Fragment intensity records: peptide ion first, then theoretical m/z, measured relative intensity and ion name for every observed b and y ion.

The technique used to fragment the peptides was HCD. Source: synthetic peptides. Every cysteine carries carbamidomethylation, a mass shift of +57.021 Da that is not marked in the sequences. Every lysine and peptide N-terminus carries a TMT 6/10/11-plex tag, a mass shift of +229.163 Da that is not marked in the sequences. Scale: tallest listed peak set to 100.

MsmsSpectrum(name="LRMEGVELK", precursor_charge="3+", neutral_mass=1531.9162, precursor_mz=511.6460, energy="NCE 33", mass_to_charge=[250.18, 376.28, 380.22, 408.73, 458.27, 489.36, 522.79, 579.33, 618.40, 774.49], rel_int=[27, 91, 64, 18, 18, 91, 100, 18, 64, 18], label=["b2++", "y1+", "b4++", "b5++", "b6++", "y2+", "b7++", "b8++", "y3+", "y5+"])

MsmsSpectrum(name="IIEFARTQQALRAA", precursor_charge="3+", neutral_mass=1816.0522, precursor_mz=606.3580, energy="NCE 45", mass_to_charge=[161.09, 317.19, 343.25, 430.28, 456.34, 480.30, 501.31, 585.38, 594.85, 616.85, 629.37, 658.88, 694.40, 732.45, 737.91, 750.94, 757.43, 803.49, 858.48], rel_int=[13, 18, 68, 20, 46, 6, 26, 100, 24, 17, 33, 47, 20, 32, 11, 15, 24, 17, 33], label=["y2+", "y3+", "b1+", "y4+", "b2+", "b6++", "y5+", "b3+", "b8++", "y11++", "y6+", "b9++", "b10++", "b4+", "y13++", "b11++", "y7+", "b5+", "y8+"])

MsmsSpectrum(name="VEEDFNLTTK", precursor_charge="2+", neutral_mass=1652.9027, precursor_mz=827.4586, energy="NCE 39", mass_to_charge=[329.24, 376.28, 458.28, 477.32, 578.37, 587.32, 691.46, 702.35, 805.50, 849.42, 952.57, 963.46, 1067.59, 1076.55, 1177.59, 1196.64, 1325.68], rel_int=[71, 72, 56, 59, 57, 27, 21, 100, 16, 20, 20, 40, 8, 15, 5, 5, 6], label=["b1+", "y1+", "b2+", "y2+", "y3+", "b3+", "y4+", "b4+", "y5+", "b5+", "y6+", "b6+", "y7+", "b7+", "b8+", "y8+", "y9+"])

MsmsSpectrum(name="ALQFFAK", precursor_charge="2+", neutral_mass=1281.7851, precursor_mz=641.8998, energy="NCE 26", mass_to_charge=[301.21, 376.28, 414.29, 447.31, 542.35, 594.38, 689.42, 741.45, 836.49, 869.51, 907.52, 982.59], rel_int=[95, 74, 100, 44, 95, 77, 58, 95, 42, 99, 34, 86], label=["b1+", "y1+", "b2+", "y2+", "b3+", "y3+", "b4+", "y4+", "b5+", "y5+", "b6+", "y6+"])

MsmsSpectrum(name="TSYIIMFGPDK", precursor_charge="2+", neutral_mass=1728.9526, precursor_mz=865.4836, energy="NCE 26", mass_to_charge=[331.22, 376.28, 418.25, 491.30, 581.31, 588.36, 645.38, 694.40, 792.45, 807.48, 923.49, 938.52, 1036.57, 1085.59, 1142.61, 1149.65, 1312.72, 1354.69, 1399.75], rel_int=[22, 100, 14, 3, 35, 26, 68, 63, 51, 64, 54, 48, 43, 41, 21, 18, 10, 40, 14], label=["b1+", "y1+", "b2+", "y2+", "b3+", "y3+", "y4+", "b4+", "y5+", "b5+", "y6+", "b6+", "y7+", "b7+", "b8+", "y8+", "y9+", "b10+", "y10+"])